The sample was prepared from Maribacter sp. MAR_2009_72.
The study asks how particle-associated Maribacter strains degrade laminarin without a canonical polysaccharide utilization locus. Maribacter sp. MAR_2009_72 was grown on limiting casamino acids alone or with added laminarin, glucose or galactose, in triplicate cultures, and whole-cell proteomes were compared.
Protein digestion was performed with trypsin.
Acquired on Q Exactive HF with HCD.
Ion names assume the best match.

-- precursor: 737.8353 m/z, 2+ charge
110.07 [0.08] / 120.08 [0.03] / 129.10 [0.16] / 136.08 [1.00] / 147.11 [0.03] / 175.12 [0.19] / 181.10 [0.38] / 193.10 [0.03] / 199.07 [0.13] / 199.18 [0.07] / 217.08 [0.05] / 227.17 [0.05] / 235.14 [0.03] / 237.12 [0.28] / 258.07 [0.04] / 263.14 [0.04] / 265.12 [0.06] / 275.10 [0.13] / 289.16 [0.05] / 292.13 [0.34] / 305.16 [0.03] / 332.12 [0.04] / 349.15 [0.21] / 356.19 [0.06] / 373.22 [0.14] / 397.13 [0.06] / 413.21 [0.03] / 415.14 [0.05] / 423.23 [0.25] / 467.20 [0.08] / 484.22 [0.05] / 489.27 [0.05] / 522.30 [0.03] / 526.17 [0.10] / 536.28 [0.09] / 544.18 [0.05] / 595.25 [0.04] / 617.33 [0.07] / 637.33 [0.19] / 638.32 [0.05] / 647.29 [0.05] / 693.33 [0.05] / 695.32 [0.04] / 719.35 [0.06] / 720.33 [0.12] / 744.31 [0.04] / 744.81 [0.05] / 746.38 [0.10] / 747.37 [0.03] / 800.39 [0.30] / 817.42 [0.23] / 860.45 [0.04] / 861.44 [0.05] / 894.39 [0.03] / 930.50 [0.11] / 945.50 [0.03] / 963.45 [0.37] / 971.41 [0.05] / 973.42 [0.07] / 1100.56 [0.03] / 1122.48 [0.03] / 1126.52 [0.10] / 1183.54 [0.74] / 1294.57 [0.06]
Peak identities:
y1: 175.12
y3: 373.22
y4: 536.28
y5: 637.33
y6: 800.39
y7: 963.45
y8: 1126.52
y9: 1183.54
b2: 292.13
b3: 349.15
y3-NH3: 356.19
y10-NH3: 1294.57
y10-H2O(2+): 647.29
b2-NH3: 275.10
internal YT-CO: 237.12
internal YT: 265.12
Y immonium: 136.08
Putative peptide: YQGYYYTYPTR
ID confidence: secure
Chemical formula: C71H91N15O20 | Matched intensity: 56% | Cleavages seen: 8 of 10 | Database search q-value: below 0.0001 | Precursor neutral mass: 1473.656 Da | Order taken from the database: Y1-Q2, P9-T10